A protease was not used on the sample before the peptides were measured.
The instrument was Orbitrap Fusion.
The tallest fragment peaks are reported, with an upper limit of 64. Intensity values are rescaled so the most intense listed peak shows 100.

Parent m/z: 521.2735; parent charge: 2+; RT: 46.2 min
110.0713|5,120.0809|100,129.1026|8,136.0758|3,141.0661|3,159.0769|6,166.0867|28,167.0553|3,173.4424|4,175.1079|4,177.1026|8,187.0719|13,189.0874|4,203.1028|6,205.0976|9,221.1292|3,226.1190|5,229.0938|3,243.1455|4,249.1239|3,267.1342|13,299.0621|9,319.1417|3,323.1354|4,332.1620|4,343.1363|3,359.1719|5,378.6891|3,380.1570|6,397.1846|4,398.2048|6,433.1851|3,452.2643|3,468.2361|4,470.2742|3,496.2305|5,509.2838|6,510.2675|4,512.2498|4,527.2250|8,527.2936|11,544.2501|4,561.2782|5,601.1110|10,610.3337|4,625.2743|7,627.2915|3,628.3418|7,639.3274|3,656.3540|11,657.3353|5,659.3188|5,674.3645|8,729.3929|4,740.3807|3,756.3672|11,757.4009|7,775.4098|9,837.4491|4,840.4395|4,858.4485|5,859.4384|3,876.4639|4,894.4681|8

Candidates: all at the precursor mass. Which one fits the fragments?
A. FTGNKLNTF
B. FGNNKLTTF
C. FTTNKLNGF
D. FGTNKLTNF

B; FGNNKLTTF. Matched b and y ions: 6 for A, 11 for B, 4 for C and 5 for D.

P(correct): 99%
What each peak is: y1 166.0867, y2 267.1342, y7 837.4491, y8 894.4681, b2 205.0976, b3 319.1417, b4 433.1851, b5 561.2782, b6 674.3645, b7 775.4098, b8 876.4639, y2-H2O 249.1239, b5-NH3 544.2501, b6-H2O 656.3540, b6-NH3 657.3353, b7-H2O 757.4009, b8-H2O 858.4485, b8-NH3 859.4384, a2 177.1026, int TT-CO 175.1079, int TT 203.1028, int NN 229.0938, int NK 243.1455, int NNKL 470.2742, imm(F) 120.0809
Likely interfering peptide: GEVPFNHEI (2+, m/z 521.26): b2 187.0719, y3 398.2048, y4 512.2498, y5 659.3188, y6 756.3672